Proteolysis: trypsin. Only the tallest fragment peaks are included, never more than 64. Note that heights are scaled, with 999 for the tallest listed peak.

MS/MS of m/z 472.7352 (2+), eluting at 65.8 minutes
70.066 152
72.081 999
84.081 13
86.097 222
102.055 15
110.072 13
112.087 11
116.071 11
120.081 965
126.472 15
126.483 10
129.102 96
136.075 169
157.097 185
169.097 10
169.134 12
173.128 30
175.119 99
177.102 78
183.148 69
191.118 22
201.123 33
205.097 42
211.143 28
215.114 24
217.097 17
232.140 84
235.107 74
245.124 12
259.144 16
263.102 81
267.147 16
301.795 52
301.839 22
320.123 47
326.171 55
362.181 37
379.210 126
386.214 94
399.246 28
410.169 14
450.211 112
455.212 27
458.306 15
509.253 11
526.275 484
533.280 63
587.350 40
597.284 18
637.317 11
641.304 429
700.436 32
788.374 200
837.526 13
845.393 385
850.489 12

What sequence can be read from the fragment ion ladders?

Taking the precursor at m/z 472.7352 with its charge of 2+, we get a neutral mass of 943.456 Da.

Series: y; read from: C-terminus; start: water plus a proton (19.018):
y1 175.119: +156.101 = R
y2 232.140: +57.021 = G
y3 379.210: +147.070 = F
y4 526.275: +147.065 = F
y5 641.304: +115.029 = D
y6 788.374: +147.070 = F
y7 845.393: +57.019 = G
Beyond the last y ion, up to the whole peptide (MH+): 99.07 = V

The matched peptide reads VGFDFFGR and has a calculated mass of 943.455 Da.

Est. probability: 0.99
What each peak is: 72.081: imm V, 120.081: imm F, 526.275: y4, 641.304: y5, 845.393: y7, 788.374: y6, 157.097: b2, 379.210: y3, 175.119: y1, 129.102: a2, 232.140: y2, 263.102: int(FD), 177.102: int(GF-28), 235.107: int(FD-28), 320.123: int(GFD), 205.097: int(GF), 362.181: y3-17, 215.114: y2-17, 410.169: int(FDF), 509.253: y4-17, 112.087: imm R-17